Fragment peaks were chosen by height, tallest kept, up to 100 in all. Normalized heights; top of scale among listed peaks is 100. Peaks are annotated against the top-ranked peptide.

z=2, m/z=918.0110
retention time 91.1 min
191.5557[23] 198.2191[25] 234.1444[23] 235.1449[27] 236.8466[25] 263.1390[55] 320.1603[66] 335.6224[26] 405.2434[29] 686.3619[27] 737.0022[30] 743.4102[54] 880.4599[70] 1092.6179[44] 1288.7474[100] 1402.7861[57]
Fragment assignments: 234.1444 = y2 | 880.4599 = y9 | 1288.7474 = y13 | 1402.7861 = y14 | 263.1390 = b2 | 320.1603 = b3 | 743.4102 = b7 | 1092.6179 = b10 | 235.1449 = a2
Ranked matches:
1. YVGINPVIVHGGGPQISK (fairly high, 90%)
Formula: C84H135N23O23
Matched intensity: 73%
Backbone bonds with an ion: 8 of 17
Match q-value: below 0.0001
From protein: Acetylglutamate kinase (argB, O67848)
Position in protein: 53-70
Precursor neutral mass: 1834.007 Da
Stretches of unproven order: Y1-V2, P6-V7, I8-V9, G11-I16, S17-K18

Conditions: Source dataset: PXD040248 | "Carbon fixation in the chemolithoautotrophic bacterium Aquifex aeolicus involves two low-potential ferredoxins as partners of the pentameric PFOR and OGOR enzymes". The sample material stems from Aquifex aeolicus. Sample details: strain: VF5; material: cells; medium: SME mineral medium with H2/CO2 and thiosulfate; time: late exponential phase; extract: soluble fraction. The enzyme used for digestion was trypsin. The spectra come from Q Exactive, and fragmentation was by HCD.